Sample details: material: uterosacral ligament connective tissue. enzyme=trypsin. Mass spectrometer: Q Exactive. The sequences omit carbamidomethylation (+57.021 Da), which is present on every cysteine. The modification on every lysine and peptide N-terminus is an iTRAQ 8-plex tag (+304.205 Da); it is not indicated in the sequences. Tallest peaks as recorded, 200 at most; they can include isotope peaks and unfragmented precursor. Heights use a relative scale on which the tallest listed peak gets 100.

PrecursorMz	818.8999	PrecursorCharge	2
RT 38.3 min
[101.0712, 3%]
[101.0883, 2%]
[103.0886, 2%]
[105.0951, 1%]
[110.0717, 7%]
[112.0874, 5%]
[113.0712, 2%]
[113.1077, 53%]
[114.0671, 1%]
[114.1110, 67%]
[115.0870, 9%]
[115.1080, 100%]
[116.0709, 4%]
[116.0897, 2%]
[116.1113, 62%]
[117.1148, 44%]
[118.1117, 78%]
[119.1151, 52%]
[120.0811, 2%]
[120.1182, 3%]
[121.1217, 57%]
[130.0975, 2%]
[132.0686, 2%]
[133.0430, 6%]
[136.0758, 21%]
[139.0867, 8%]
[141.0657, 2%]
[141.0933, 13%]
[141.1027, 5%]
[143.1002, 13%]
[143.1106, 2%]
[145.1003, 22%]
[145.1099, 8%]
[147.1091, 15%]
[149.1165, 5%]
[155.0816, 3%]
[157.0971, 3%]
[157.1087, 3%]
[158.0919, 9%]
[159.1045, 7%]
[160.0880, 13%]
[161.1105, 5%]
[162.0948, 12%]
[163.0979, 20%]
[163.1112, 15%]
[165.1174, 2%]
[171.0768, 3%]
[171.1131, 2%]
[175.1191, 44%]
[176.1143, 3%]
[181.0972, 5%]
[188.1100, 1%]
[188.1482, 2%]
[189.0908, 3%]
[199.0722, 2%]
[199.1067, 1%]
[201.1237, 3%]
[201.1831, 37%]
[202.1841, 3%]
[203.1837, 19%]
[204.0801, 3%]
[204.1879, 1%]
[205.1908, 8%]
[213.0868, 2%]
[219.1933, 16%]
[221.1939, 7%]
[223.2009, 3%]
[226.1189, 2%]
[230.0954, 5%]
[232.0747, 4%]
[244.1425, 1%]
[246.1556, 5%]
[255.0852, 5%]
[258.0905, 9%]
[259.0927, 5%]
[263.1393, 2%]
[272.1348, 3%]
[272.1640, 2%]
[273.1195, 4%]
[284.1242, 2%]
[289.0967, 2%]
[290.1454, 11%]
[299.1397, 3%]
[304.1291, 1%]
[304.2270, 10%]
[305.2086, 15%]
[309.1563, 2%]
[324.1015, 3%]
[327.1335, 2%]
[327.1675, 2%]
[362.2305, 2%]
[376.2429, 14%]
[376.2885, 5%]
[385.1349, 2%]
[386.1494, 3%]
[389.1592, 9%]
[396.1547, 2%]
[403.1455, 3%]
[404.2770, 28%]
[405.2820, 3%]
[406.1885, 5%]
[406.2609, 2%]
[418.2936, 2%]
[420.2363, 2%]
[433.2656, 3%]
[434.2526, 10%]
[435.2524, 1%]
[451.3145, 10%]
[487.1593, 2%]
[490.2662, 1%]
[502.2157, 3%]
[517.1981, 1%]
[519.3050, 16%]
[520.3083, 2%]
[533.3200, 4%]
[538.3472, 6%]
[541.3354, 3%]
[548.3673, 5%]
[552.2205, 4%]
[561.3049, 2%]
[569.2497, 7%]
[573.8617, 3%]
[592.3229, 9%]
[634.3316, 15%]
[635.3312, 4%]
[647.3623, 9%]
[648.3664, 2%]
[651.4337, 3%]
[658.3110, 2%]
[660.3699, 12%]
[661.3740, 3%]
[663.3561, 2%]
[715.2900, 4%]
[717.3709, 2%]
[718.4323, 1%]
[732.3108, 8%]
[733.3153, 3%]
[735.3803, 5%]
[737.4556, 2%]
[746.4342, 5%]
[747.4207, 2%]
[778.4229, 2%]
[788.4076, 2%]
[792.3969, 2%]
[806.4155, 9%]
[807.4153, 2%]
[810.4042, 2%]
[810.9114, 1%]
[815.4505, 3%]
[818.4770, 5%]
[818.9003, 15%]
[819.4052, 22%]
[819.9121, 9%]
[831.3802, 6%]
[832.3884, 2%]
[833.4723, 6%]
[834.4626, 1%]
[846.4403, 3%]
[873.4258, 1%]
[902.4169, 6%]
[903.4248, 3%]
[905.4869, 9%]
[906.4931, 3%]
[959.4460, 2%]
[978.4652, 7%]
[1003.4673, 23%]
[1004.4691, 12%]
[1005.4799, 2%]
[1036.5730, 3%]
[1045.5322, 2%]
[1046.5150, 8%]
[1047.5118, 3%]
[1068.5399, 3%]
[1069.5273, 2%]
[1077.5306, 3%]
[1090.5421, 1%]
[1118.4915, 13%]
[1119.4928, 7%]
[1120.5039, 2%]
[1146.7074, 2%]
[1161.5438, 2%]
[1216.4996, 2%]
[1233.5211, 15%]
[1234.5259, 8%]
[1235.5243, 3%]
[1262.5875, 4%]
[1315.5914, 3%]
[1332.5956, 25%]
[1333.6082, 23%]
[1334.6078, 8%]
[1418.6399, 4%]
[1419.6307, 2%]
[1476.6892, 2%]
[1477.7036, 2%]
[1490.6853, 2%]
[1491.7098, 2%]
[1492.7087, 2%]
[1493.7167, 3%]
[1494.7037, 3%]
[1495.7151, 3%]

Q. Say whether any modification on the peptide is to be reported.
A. No.

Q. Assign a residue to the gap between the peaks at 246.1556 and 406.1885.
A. Taking the difference yields 160.0329, in agreement with cysteine (C) with carbamidomethylation, residue mass 160.0306.

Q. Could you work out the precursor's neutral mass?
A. Result 1635.785 Da; calc: (m/z − 1.00728) × 2.

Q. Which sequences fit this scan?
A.
  AEDTAIYYCAR [99%]

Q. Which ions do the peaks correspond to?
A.
- Imm-R-NH3, 112.0874
- reporter, 113.1077
- reporter, 114.1110
- reporter, 115.1080
- reporter, 116.1113
- reporter, 117.1148
- reporter, 118.1117
- reporter, 119.1151
- reporter, 120.1182
- reporter, 121.1217
- Imm-C(cam), 133.0430
- Imm-Y, 136.0758
- y1-H2O, 157.1087
- y1-NH3, 158.0919
- y1, 175.1191
- y2, 246.1556
- b1, 376.2429
- y3-NH3, 389.1592
- y3, 406.1885
- y4-NH3, 552.2205
- y4, 569.2497
- a3, 592.3229
- y5-NH3, 715.2900
- y5, 732.3108
- y5 iso1, 733.3153
- b5, 792.3969
- parent²⁺, 818.9003
- parent²⁺ iso1, 819.4052
- parent²⁺ iso2, 819.9121
- b6, 905.4869
- b6 iso1, 906.4931
- b7, 1068.5399

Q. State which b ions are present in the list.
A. b1, b5, b6 and b7.